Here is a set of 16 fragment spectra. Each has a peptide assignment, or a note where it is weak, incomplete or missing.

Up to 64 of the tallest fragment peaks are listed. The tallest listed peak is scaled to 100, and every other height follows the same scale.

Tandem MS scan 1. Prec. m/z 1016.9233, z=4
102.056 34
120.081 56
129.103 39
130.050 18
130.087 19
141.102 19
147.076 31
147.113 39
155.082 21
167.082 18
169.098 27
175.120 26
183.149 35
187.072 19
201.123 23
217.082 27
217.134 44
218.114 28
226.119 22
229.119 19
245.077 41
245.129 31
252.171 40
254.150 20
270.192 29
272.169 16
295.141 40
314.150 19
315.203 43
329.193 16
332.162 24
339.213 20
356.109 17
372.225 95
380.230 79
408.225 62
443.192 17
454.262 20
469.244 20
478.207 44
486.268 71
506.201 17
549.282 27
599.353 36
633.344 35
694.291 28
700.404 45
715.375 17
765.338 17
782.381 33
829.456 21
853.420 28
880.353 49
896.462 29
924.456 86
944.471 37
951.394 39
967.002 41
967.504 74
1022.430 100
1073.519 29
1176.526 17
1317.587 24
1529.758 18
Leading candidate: unidentified

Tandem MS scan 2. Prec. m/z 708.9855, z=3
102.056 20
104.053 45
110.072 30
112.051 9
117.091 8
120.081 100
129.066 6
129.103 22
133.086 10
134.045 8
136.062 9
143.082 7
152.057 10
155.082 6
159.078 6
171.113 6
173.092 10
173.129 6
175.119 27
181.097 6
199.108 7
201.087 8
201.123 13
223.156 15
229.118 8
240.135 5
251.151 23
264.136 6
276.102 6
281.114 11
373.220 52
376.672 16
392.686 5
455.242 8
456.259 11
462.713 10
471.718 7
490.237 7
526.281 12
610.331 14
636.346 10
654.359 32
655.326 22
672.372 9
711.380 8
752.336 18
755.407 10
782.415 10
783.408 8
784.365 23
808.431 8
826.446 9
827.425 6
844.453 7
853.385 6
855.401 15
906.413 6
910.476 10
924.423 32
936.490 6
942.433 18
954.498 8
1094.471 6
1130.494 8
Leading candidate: HLGFAEEASMGAATPTT[+79.9663]PTR
Conf.: 0.95
Molecular formula: C87H138N25O33PS; Theoretical neutral mass: 2123.9347 Da
Annotation: 175.119 y1, 373.220 y3, 752.336 y6, 376.672 y6++, 853.385 y7, 924.423 y8, 462.713 y8++, 251.151 b2, 455.242 b4, 526.281 b5, 655.326 b6, 784.365 b7, 392.686 b7++, 855.401 b8, 942.433 b9, 471.718 b9++, 1130.494 b11, 456.259 y4-H3PO4, 654.359 y6-H3PO4, 755.407 y7-H3PO4, 826.446 y8-H3PO4, 906.413 y8-H2O, 954.498 y10-H3PO4, 223.156 a2, 129.066 GA internal, 143.082 AA internal, 155.082 AT-H2O internal, 159.078 AS internal, 171.113 LG internal, 173.092 AT internal, 181.097 TP-H2O internal, 199.108 TP internal, 201.087 AE internal, 276.102 SMG internal, 102.056 imm. E, 104.053 imm. M, 110.072 imm. H, 120.081 imm. F

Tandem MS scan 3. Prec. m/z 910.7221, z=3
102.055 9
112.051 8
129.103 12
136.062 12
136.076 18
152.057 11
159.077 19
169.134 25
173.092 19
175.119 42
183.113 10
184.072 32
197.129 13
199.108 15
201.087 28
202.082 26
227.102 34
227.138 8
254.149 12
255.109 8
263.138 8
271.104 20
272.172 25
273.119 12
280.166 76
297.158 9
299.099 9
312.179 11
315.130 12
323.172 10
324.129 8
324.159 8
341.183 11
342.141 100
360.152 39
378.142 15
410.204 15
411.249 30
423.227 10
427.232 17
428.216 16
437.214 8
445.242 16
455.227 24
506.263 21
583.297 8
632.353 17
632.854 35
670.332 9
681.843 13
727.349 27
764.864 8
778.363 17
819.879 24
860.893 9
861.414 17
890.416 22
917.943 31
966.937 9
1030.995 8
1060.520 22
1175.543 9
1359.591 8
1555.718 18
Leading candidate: not identified

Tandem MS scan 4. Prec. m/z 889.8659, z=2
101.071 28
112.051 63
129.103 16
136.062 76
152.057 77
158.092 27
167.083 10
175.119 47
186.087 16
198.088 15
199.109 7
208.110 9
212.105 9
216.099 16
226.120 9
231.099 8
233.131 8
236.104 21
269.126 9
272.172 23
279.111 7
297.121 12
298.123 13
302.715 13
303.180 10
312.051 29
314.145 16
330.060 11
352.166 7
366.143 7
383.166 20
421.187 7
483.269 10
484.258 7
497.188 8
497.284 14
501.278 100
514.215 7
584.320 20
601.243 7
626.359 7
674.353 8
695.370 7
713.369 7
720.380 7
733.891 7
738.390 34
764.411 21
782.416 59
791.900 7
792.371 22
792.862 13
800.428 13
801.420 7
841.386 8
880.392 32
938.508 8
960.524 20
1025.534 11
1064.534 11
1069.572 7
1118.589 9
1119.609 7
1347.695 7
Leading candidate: NAQS[+79.9663]MSSLPTT[+79.9663]PTQR
Conf.: 0.75
Not ruled out: NAQS[+79.9663]MSS[+79.9663]LPTTPTQR, probability 0.05; NAQS[+79.9663]MSSLPT[+79.9663]TPTQR, probability 0.05; NAQSMS[+79.9663]SLPTT[+79.9663]PTQR, probability 0.05
Annotation under the best match: 175.119 y1, 303.180 y2, 501.278 y4, 880.392 y7, 186.087 b2, 314.145 b3, 483.269 y4-H2O, 484.258 y4-NH3, 584.320 y5-H3PO4, 782.416 y7-H3PO4, 1069.572 y10-H3PO4, 297.121 b3-NH3, 383.166 b4-H3PO4, 514.215 b5-H3PO4, 601.243 b6-H3PO4, 158.092 a2, 101.071 imm. Q

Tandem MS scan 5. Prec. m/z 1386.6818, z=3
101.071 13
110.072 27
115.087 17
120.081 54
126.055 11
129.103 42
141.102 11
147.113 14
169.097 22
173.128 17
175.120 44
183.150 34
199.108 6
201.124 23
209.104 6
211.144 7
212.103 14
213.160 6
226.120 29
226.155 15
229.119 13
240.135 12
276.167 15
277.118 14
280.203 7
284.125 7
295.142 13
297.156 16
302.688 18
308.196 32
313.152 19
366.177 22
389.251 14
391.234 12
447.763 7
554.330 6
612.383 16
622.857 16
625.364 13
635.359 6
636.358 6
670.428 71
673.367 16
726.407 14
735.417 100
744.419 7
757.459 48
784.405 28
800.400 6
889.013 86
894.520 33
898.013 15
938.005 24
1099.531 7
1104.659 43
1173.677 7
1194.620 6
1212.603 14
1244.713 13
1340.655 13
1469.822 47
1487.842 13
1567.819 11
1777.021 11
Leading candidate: KPNTLATEEDLQQFEFFDEPPIPQAS[+79.9663]PIHSPALLTR via the M+1 peak
Conf.: 0.99
Molecular formula: C185H283N46O61P; Theoretical neutral mass: 4156.0194 Da
Annotation: 175.120 y1, 276.167 y2, 389.251 y3, 670.428 y6, 757.459 y7, 894.520 y8, 447.763 y8++, 1104.659 y10, 1567.819 y14, 784.405 y14++, 938.005 y17++, 226.155 b2, 554.330 b5, 625.364 b6, 726.407 b7, 1099.531 b10, 1212.603 b11, 1340.655 b12, 1173.677 y11-H3PO4, 1244.713 y12-H3PO4, 622.857 y12-H3PO4++, 1469.822 y14-H3PO4, 735.417 y14-H3PO4++, 1777.021 y17-H3PO4, 889.013 y17-H3PO4++, 141.102 PA-CO internal, 169.097 PA internal, 183.150 PI-CO internal, 201.124 DL-CO internal, 211.144 PI internal, 212.103 PN internal, 226.120 PQ internal, 229.119 DL internal, 277.118 FE internal, 295.142 FF internal, 297.156 PQA internal, 308.196 PPI internal, 313.152 PNT internal, 101.071 imm. Q, 110.072 imm. H, 120.081 imm. F

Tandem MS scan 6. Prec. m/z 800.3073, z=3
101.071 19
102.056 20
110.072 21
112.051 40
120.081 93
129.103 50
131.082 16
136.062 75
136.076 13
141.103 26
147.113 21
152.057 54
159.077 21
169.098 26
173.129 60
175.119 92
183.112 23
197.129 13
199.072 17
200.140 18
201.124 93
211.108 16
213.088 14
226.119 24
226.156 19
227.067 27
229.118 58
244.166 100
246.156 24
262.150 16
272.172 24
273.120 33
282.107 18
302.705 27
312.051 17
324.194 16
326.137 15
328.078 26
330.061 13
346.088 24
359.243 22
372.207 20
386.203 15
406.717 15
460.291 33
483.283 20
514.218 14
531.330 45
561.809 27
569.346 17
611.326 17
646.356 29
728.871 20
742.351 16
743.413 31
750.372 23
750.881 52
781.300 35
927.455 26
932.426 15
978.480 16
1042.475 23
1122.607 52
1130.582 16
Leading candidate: EVIADS[+79.9663]EDDGFDDS[+79.9663]PDATLAR via the M+1 peak
Conf.: 0.99
Molecular formula: C92H142N24O47P2; Theoretical neutral mass: 2396.8934 Da
Annotation: 175.119 y1, 246.156 y2, 359.243 y3, 460.291 y4, 531.330 y5, 646.356 y6, 743.413 y7, 372.207 y7++, 229.118 b2, 406.717 y8-H3PO4++, 927.455 y9-H3PO4, 1042.475 y10-H3PO4, 211.108 b2-H2O, 324.194 b3-H2O, 102.056 a1, 201.124 a2, 120.081 imm. F

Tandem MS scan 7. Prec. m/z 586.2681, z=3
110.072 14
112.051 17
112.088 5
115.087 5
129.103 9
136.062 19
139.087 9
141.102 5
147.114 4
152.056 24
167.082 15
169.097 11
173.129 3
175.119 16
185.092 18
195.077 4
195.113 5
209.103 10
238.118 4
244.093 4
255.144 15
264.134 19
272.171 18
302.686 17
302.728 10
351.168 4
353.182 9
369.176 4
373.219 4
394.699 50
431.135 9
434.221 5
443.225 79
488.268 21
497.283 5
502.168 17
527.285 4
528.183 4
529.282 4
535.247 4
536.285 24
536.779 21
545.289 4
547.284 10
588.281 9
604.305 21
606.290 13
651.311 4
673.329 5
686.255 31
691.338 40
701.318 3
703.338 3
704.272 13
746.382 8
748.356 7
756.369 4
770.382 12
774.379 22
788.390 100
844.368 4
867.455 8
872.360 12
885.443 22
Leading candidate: APSPS[+79.9663]PSPAPPSGSSTPR
Conf.: 0.45
Not ruled out: APS[+79.9663]PSPSPAPPSGSSTPR, probability 0.40; APSPSPS[+79.9663]PAPPSGSSTPR, probability 0.10
Annotation under the best match: 175.119 y1, 272.171 y2, 373.219 y3, 547.284 y5, 604.305 y6, 691.338 y7, 788.390 y8, 394.699 y8++, 885.443 y9, 443.225 y9++, 169.097 b2, 353.182 b4, 704.272 b7, 872.360 b9, 255.144 y2-NH3, 673.329 y7-H2O, 770.382 y8-H2O, 434.221 y9-H2O++, 238.118 b3-H2O, 502.168 b5-H2O, 606.290 b7-H3PO4, 686.255 b7-H2O, 703.338 b8-H3PO4, 774.379 b9-H3PO4, 141.102 a2, 844.368 a9, 167.082 PS-H2O internal, 185.092 PS internal, 195.113 PP internal, 112.088 imm. R-NH3

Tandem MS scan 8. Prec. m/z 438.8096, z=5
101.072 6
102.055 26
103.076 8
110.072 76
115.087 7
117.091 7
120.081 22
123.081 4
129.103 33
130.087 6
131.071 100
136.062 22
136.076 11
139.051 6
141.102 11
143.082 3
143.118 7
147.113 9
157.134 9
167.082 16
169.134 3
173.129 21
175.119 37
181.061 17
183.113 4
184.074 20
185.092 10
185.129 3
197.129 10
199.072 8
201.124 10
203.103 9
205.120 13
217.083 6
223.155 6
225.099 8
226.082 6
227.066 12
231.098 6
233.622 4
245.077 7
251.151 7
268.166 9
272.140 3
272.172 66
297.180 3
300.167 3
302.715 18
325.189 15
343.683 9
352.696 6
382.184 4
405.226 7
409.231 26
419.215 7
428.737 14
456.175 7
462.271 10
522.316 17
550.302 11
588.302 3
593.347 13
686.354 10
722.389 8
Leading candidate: no confident match

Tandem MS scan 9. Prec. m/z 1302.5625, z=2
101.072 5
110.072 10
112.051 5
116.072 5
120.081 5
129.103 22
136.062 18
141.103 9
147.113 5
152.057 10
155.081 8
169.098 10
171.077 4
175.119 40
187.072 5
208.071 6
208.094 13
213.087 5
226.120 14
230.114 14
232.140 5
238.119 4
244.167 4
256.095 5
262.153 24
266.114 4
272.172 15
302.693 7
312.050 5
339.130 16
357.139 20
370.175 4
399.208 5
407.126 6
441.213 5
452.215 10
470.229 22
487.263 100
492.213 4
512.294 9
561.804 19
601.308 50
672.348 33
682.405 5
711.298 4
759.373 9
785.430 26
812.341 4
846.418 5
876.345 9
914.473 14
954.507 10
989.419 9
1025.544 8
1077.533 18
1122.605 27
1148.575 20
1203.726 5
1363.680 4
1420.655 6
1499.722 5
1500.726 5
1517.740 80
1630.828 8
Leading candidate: ADS[+79.9663]TLSDGM[+15.9949]LPGSQAYELANPQSR
Conf.: 0.40
Not ruled out: ADSTLS[+79.9663]DGM[+15.9949]LPGSQAYELANPQSR, probability 0.35; ADST[+79.9663]LSDGM[+15.9949]LPGSQAYELANPQSR, probability 0.20
Annotation under the best match: 175.119 y1, 262.153 y2, 487.263 y4, 601.308 y5, 672.348 y6, 785.430 y7, 914.473 y8, 1077.533 y9, 1148.575 y10, 1363.680 y12, 1517.740 y14, 759.373 y14++, 1630.828 y15, 187.072 b2, 1499.722 y14-H2O, 1500.726 y14-NH3, 256.095 b3-H3PO4, 357.139 b4-H3PO4, 470.229 b5-H3PO4, 876.345 b9-H3PO4, 989.419 b10-H3PO4, 155.081 PG internal, 226.120 PQ internal, 370.175 PGSQ internal, 407.126 SDGM[+15.9949] internal, 441.213 PGSQA internal, 492.213 QAYE internal, 101.072 imm. Q

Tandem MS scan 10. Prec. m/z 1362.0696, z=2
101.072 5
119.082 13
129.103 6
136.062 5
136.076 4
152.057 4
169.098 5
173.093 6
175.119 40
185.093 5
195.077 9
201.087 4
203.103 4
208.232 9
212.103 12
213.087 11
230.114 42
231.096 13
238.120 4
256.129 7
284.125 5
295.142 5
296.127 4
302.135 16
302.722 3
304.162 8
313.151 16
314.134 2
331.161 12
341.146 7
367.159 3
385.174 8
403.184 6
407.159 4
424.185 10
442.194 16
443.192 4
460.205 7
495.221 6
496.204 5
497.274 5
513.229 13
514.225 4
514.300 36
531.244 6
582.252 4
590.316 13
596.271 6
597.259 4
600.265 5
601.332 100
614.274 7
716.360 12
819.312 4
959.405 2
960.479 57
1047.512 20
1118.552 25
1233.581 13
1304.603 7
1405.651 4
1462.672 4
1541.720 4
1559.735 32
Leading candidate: TQTEATSDS[+79.9663]YPGTADASPFDSPLER
Conf.: 0.50
Not ruled out: TQTEATS[+79.9663]DSYPGTADASPFDSPLER, probability 0.30; TQTEAT[+79.9663]SDSYPGTADASPFDSPLER, probability 0.15
Annotation under the best match: 175.119 y1, 304.162 y2, 514.300 y4, 601.332 y5, 716.360 y6, 960.479 y8, 1047.512 y9, 1118.552 y10, 1233.581 y11, 1304.603 y12, 1405.651 y13, 1462.672 y14, 1559.735 y15, 230.114 b2, 331.161 b3, 460.205 b4, 531.244 b5, 497.274 y4-NH3, 1541.720 y15-H2O, 212.103 b2-H2O, 213.087 b2-NH3, 313.151 b3-H2O, 314.134 b3-NH3, 442.194 b4-H2O, 513.229 b5-H2O, 614.274 b6-H2O, 173.093 AT internal, 185.093 SP internal, 201.087 EA internal, 203.103 TE-CO internal, 231.096 TE internal, 238.120 PGT-H2O internal, 256.129 PGT internal, 284.125 TEA-H2O internal, 302.135 TEA internal, 403.184 TEAT internal, 101.072 imm. Q, 136.076 imm. Y, 443.192 b4-H2O 13C, 514.225 b5-H2O 13C

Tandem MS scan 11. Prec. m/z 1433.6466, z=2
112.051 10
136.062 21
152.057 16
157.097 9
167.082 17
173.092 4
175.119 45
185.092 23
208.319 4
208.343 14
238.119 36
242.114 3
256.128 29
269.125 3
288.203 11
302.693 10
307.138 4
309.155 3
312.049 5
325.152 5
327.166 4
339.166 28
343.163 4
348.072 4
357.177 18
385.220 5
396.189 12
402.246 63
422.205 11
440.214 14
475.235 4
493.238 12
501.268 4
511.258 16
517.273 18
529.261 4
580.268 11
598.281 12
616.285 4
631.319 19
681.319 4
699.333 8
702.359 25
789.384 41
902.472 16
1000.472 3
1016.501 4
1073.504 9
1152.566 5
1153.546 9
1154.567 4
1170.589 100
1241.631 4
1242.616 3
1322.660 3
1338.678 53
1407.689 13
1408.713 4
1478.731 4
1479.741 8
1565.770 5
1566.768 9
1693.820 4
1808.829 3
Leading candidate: no peptide assigned

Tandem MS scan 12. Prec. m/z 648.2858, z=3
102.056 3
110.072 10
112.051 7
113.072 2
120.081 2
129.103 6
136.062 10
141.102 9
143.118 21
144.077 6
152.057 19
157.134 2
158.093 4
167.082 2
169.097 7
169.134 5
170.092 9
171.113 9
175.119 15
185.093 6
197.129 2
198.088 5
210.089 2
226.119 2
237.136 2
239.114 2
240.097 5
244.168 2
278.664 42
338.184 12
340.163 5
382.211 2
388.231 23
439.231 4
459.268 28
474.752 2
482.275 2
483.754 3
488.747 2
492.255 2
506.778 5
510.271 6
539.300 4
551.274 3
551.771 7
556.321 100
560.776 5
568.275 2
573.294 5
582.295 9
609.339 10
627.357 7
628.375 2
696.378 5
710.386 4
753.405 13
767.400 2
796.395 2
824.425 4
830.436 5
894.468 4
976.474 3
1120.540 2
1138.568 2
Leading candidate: GLTTHVTGGS[+79.9663]TGS[+79.9663]APAGGVR
Conf.: 0.70
Not ruled out: GLTTHVTGGST[+79.9663]GS[+79.9663]APAGGVR, probability 0.25
Annotation under the best match: 175.119 y1, 388.231 y4, 459.268 y5, 556.321 y6, 278.664 y6++, 627.357 y7, 171.113 b2, 510.271 b5, 609.339 b6, 710.386 b7, 767.400 b8, 824.425 b9, 158.093 y1-NH3, 539.300 y6-NH3, 696.378 y8-H3PO4, 753.405 y9-H3PO4, 492.255 b5-H2O, 143.118 a2, 244.168 a3, 482.275 a5, 141.102 AP-CO internal, 169.097 AP internal, 226.119 PAG internal, 237.136 HV internal, 239.114 TH internal, 338.184 THV internal, 340.163 TTH internal, 382.211 PAGGV internal, 439.231 TTHV internal, 110.072 imm. H

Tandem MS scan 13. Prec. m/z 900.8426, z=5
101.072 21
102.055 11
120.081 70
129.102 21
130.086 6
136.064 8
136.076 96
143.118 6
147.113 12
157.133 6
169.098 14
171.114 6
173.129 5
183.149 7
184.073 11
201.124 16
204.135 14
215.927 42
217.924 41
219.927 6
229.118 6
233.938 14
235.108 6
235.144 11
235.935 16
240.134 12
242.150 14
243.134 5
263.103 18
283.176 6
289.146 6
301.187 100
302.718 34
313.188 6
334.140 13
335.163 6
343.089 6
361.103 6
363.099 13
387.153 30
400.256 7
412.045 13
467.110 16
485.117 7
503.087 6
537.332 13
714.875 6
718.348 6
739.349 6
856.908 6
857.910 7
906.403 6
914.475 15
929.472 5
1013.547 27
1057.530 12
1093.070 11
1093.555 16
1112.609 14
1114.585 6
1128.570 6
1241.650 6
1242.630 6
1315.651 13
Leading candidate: not identified

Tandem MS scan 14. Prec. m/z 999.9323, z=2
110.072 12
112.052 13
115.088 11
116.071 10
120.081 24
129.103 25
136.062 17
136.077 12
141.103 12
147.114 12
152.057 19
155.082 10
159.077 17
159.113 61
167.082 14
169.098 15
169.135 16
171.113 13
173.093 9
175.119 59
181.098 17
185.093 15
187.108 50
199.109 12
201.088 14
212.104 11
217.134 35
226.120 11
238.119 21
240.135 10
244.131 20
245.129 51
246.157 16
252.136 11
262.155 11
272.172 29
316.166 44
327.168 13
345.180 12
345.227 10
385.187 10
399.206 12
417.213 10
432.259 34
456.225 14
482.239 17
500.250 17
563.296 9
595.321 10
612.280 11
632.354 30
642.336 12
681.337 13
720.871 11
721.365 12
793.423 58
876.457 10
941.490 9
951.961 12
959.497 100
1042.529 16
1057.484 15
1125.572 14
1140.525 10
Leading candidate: SVGTPFATT[+79.9663]PS[+79.9663]PTYSVAR
Conf.: 0.90
Not ruled out: SVGTPFAT[+79.9663]TPS[+79.9663]PTYSVAR, probability 0.05
Molecular formula: C82H129N21O33P2; Theoretical neutral mass: 1997.8537 Da
Annotation under the best match: 175.119 y1, 246.157 y2, 345.227 y3, 432.259 y4, 595.321 y5, 793.423 y7, 1057.484 y9, 187.108 b2, 244.131 b3, 345.180 b4, 959.497 y9-H3PO4, 1140.525 y10-H3PO4, 169.098 b2-H2O, 226.120 b3-H2O, 327.168 b4-H2O, 642.336 b7-H2O, 941.490 b10-H3PO4, 159.113 a2, 155.082 AT-H2O internal, 159.077 GT internal, 171.113 VA internal, 173.093 AT internal, 181.098 TP-H2O internal, 199.109 TP internal, 217.134 PF-CO internal, 245.129 PF internal, 316.166 PFA internal, 417.213 TPFA internal, 120.081 imm. F, 136.077 imm. Y

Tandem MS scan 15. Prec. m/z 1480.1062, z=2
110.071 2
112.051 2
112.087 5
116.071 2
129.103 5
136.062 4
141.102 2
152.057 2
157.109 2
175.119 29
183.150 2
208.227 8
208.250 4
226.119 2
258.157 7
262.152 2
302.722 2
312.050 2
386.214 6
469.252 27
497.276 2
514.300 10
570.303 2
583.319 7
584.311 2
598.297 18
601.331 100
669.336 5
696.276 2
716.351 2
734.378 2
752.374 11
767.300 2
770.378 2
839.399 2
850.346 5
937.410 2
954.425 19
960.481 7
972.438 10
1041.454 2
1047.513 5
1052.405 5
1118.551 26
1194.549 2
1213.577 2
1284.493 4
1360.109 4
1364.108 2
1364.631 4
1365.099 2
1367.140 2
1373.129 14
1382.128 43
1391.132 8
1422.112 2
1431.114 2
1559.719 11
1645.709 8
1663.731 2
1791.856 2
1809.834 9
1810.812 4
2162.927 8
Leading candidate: RTQT[+79.9663]EATS[+79.9663]DSYPGTADASPFDSPLER
Conf.: 0.45
Not ruled out: RTQT[+79.9663]EATSDS[+79.9663]YPGTADASPFDSPLER, probability 0.25; RTQT[+79.9663]EAT[+79.9663]SDSYPGTADASPFDSPLER, probability 0.15
Annotation under the best match: 175.119 y1, 514.300 y4, 601.331 y5, 960.481 y8, 1047.513 y9, 1118.551 y10, 1809.834 y17, 258.157 b2, 386.214 b3, 696.276 b5, 157.109 y1-H2O, 497.276 y4-NH3, 583.319 y5-H2O, 584.311 y5-NH3, 954.425 y18-NH3++, 469.252 b4-H3PO4, 598.297 b5-H3PO4, 669.336 b6-H3PO4, 770.378 b7-H3PO4, 850.346 b7-H2O, 1052.405 b9-H3PO4, 1431.114 parent-H3PO4++, 112.087 imm. R-NH3, 1810.812 y17 13C

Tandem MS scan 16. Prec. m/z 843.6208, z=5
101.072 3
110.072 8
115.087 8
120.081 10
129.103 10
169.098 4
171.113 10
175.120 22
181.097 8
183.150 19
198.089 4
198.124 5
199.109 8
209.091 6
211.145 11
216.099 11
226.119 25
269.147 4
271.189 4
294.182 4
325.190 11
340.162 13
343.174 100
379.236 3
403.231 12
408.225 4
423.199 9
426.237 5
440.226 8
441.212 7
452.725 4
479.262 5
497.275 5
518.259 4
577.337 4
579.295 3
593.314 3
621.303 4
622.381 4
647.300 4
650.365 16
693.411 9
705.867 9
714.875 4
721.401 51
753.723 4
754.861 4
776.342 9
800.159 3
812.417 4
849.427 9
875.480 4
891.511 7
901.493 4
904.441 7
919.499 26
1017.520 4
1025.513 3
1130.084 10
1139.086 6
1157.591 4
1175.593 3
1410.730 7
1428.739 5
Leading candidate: no confident match

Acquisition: The sample is from Neurospora crassa. Mycelia lysed, reduced, alkylated, trypsin digested, C18 desalted; 200 µg peptides enriched for phosphopeptides by Fe3+-NTA IMAC; label-free LC-MS/MS on Q Exactive (HF) for global and phospho-proteome.